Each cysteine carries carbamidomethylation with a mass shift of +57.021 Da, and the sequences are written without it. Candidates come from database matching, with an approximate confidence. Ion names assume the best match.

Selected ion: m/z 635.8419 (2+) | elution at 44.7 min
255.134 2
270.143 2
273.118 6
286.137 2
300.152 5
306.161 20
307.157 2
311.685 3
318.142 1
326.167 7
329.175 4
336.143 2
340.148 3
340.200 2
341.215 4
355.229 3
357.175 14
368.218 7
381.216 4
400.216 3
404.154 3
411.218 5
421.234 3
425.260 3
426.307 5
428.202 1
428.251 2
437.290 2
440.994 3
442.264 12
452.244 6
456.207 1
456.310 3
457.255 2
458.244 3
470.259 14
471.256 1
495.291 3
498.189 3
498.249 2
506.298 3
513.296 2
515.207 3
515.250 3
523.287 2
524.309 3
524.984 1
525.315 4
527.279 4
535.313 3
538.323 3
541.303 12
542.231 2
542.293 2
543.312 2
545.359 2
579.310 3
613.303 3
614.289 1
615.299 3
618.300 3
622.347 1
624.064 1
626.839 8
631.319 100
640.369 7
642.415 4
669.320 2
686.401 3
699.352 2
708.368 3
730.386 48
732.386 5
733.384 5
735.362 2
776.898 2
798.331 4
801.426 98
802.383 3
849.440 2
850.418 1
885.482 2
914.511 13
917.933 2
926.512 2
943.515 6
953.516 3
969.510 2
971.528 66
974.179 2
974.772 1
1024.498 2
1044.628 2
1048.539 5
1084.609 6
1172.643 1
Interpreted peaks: 306.161 [y2]; 631.319 [y5]; 730.386 [y6]; 801.426 [y7]; 914.511 [y8]; 971.528 [y9]; 1084.609 [y10]; 300.152 [b3]; 357.175 [b4]; 470.259 [b5]; 541.303 [b6]; 640.369 [b7]; 404.154 [y3-17]; 613.303 [y5-18]; 614.289 [y5-17]; 953.516 [y9-18]; 452.244 [b5-18]; 523.287 [b6-18]; 622.347 [b7-18]; 442.264 [a5]; 626.839 [prec-18^2]; 326.167 [int. PLD]; 341.215 [int. GLAV]
Best hit: DAIGLAVPLDMR, probability 99%
PTMs: none
Formula: C55H95N15O17S
Theoretical neutral mass: 1269.6751 Da
Precursor error: -4.6 ppm
Share of listed intensity explained: 69%
Bond coverage: 7 of 11
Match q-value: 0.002
Protein match: Portal protein (11, Q9B0B0)
Protein positions: 41-52
Observed mass: 1269.669 Da
Cleavage: one end was not made by the enzyme
Order not shown by the fragments: D1-A2, P8-D10, M11-R12

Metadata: The sample was taken from Mycobacterium phage Bxb1. Recorded for this sample: material: purified phage particles; extract: SDS lysate, S-trap tryptic digest. Enzyme: trypsin. Spectra were acquired on timsTOF Pro 2.